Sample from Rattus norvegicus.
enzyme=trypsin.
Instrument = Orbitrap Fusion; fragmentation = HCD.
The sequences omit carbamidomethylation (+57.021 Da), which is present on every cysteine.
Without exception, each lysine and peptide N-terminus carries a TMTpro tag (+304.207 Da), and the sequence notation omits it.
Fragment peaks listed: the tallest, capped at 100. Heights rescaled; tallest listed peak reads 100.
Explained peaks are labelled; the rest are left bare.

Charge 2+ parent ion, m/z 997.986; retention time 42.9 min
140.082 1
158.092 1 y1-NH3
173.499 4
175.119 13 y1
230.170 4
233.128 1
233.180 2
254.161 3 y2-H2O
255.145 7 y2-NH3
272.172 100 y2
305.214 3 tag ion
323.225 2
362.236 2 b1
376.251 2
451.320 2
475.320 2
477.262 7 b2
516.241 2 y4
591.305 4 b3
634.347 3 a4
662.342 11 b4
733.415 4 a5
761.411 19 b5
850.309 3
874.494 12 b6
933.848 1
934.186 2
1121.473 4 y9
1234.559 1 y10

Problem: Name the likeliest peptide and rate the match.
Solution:
* GDNAVIPYETDEDPR, high

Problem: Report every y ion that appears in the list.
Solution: y1, y2, y4, y9 and y10.

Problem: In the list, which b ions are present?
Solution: b1, b2, b3, b4, b5 and b6.